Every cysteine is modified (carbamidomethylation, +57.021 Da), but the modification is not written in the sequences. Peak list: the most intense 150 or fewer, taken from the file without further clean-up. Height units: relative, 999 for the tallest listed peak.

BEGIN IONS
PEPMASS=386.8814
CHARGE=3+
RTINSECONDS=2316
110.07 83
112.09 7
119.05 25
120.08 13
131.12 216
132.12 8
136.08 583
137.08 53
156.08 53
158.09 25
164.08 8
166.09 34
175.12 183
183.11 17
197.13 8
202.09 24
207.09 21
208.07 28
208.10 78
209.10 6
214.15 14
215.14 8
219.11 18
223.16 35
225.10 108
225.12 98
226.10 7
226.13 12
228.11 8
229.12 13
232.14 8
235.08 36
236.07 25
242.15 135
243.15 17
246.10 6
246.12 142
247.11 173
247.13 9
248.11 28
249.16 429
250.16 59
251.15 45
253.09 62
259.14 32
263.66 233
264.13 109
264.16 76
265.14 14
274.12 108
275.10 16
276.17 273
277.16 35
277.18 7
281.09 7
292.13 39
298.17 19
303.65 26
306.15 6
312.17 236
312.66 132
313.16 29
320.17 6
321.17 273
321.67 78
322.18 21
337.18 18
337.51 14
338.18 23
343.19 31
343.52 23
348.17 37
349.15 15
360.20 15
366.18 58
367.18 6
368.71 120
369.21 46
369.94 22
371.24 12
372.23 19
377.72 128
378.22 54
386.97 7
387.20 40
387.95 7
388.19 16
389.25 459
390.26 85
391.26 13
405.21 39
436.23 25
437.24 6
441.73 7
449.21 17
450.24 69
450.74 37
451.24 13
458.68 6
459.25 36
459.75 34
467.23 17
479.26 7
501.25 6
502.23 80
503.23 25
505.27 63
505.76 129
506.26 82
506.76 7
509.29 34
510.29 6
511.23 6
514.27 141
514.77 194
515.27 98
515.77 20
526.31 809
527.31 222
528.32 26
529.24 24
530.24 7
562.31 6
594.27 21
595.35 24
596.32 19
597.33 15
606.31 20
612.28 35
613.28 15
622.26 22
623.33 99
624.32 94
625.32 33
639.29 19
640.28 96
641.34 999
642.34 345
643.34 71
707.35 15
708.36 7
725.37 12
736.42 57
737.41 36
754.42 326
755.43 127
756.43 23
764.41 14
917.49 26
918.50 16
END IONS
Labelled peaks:
| m/z | ion |
|---|---|
| 175.12 | y1 +R |
| 276.17 | y2 +T |
| 389.25 | y3 +I |
| 526.31 | y4 +H |
| 263.66 | y4++ |
| 641.34 | y5 +N(+0.98) |
| 321.17 | y5++ |
| 754.42 | y6 +L |
| 377.72 | y6++ |
| 917.49 | y7 +Y |
| 459.25 | y7++ |
| 242.15 | b2 +IQ |
| 405.21 | b3 +Y |
| 158.09 | y1-NH3 |
| 259.14 | y2-NH3 |
| 371.24 | y3-H2O |
| 372.23 | y3-NH3 |
| 509.29 | y4-NH3 |
| 623.33 | y5-H2O |
| 624.32 | y5-NH3 |
| 312.17 | y5-H2O++ |
| 312.66 | y5-NH3++ |
| 736.42 | y6-H2O |
| 368.71 | y6-H2O++ |
| 450.24 | y7-H2O++ |
| 514.27 | y8-H2O++ |
| 514.77 | y8-NH3++ |
| 225.12 | b2-NH3 |
| 214.15 | a2 |
| 197.13 | IT-H2O internal |
| 215.14 | IT internal |
| 223.16 | HI-CO internal |
| 225.10 | N(+0.98)H-CO internal |
| 229.12 | LN(+0.98) internal |
| 249.16 | YL-CO internal |
| 251.15 | HI internal |
| 253.09 | N(+0.98)H internal |
| 264.13 | QY-CO internal |
| 277.16 | YL internal |
| 292.13 | QY internal |
| 366.18 | LN(+0.98)H internal |
| 467.23 | N(+0.98)HIT internal |
| 479.26 | LN(+0.98)HI internal |
| 529.24 | YLN(+0.98)H internal |
| 110.07 | imm H |
| 112.09 | imm R-NH3 |
| 136.08 | imm Y |
| 137.08 | imm Y M+1 |
| 226.10 | N(+0.98)H-CO internal M+1 |
| 226.13 | b2-NH3 M+1 |
| 243.15 | b2 M+1 |
| 250.16 | YL-CO internal M+1 |
| 264.16 | y4++ M+1 |
| 265.14 | QY-CO internal M+1 |
| 321.67 | y5++ M+1 |
| 322.18 | y5++ M+2 |
| 367.18 | LN(+0.98)H internal M+1 |
| 369.21 | y6-H2O++ M+1 |
| 378.22 | y6++ M+1 |
| 390.26 | y3 M+1 |
| 391.26 | y3 M+2 |
| 450.74 | y7-H2O++ M+1 |
| 459.75 | y7++ M+1 |
| 510.29 | y4-NH3 M+1 |
| 515.27 | y8-NH3++ M+1 |
| 515.77 | y8-NH3++ M+2 |
| 527.31 | y4 M+1 |
| 528.32 | y4 M+2 |
| 530.24 | YLN(+0.98)H internal M+1 |
| 625.32 | y5-NH3 M+1 |
| 642.34 | y5 M+1 |
| 643.34 | y5 M+2 |
| 755.43 | y6 M+1 |
| 756.43 | y6 M+2 |
Peptide: IQYLN(+0.98)HITR (confidence 0.99)
Calculated mass: 1157.6193 Da
Precursor mass error: +2.6 ppm
Share of listed intensity explained: 79%
Cleavages seen: 7 of 8
Taxon: Homo sapiens
Order not fixed by the main ion series: I1-Q2

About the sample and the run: The biological source of the sample is Homo sapiens. The sample was digested using trypsin. Which fragmentation method? HCD.